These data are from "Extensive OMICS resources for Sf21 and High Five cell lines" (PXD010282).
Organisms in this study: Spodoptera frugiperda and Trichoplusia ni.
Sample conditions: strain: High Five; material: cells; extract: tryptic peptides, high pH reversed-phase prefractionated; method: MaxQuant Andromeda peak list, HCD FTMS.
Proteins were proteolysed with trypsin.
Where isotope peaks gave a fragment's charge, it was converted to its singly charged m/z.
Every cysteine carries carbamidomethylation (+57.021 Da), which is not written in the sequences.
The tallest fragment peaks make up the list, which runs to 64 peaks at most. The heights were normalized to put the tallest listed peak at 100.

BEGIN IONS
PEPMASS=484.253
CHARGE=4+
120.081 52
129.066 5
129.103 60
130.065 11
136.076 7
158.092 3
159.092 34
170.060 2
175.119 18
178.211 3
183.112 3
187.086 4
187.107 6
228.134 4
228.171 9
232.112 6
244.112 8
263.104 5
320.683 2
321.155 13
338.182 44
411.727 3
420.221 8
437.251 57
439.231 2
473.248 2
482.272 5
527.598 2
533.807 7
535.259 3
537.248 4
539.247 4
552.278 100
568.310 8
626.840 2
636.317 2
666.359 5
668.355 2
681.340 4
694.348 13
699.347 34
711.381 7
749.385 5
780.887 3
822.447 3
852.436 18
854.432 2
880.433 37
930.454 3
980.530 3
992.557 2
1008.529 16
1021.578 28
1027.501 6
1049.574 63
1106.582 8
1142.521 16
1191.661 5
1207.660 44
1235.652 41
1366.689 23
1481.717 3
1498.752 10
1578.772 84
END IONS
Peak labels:
m/z 552.278: y4
m/z 1578.772: y12
m/z 1049.574: b10
m/z 437.251: y3
m/z 120.081: imm F
m/z 338.182: y2
m/z 1207.660: a11
m/z 1235.652: b11
m/z 699.347: y5
m/z 159.092: imm W
m/z 1021.578: a10
m/z 1366.689: y10
m/z 175.119: y1
m/z 694.348: PDDRPL internal
m/z 321.155: y2-NH3
m/z 228.171: VK internal
m/z 568.310: b6
m/z 420.221: b8^2
m/z 136.076: imm Y
m/z 263.104: FD internal
m/z 749.385: b13^2
m/z 482.272: DRPL internal
m/z 129.066: b2
m/z 681.340: y5-H2O
m/z 228.134: b3
m/z 158.092: y1-NH3
m/z 780.887: y12-H2O^2
m/z 1481.717: y11
Ranking:
1) GAVKPDDRPLWFDVYR, secure
Modifications: none
From protein: Small ribosomal subunit protein mS23 (LOC113491881, A0A7E5V9B4)
Position in protein: 23-38
Order not shown by the fragments: G1-A2, D7-R8, P9-L10